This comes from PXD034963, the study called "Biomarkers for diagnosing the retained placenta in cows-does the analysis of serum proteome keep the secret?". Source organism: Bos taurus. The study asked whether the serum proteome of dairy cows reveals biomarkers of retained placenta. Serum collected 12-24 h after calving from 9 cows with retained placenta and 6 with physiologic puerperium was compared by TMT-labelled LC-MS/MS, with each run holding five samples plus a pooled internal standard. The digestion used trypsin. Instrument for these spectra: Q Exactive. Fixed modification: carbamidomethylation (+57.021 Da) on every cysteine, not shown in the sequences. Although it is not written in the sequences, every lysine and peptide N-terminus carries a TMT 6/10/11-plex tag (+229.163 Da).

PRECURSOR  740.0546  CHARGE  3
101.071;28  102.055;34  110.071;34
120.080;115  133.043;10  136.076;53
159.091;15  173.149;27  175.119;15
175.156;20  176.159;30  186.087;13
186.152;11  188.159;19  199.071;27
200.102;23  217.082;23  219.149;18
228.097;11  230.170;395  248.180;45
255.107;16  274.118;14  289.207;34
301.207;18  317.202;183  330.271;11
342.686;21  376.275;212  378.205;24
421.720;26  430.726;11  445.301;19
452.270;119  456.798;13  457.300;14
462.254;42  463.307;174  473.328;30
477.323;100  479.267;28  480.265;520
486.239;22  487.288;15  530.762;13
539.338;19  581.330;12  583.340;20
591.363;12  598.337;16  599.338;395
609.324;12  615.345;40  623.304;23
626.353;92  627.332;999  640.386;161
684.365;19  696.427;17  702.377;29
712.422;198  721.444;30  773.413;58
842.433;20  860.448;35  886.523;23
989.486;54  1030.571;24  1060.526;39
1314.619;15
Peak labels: 376.28 = y1 +K; 477.32 = y2 +T; 640.39 = y3 +Y; 886.52 = y5 +FV; 1030.57 = y7 +GS; 301.21 = b1 +A; 487.29 = b2 +W; 615.35 = b3 +Q; 702.38 = b4 +S; 773.41 = b5 +A; 860.45 = b6 +S; 989.49 = b7 +E; 1060.53 = b8 +A; 721.44 = y4-H2O; 684.37 = b4-H2O; 842.43 = b6-H2O; 1314.62 = b11-H2O; 101.07 = immonium Q; 102.06 = immonium E; 120.08 = immonium F; 136.08 = immonium Y; 159.09 = immonium W; 230.17 = tag ion
Leading candidate: AWQSASEAQGSFVYTK
Assignment confidence: high, 99%
Formula: C95[13C]8H154N22[15N]2O30
Monoisotopic mass: 2217.1472 Da
Error: -2.3 ppm
Share of listed intensity explained: 31%
Bond coverage: 13 of 15
Precursor neutral mass: 2217.142 Da
Order taken from the database: G10-S11, F12-V13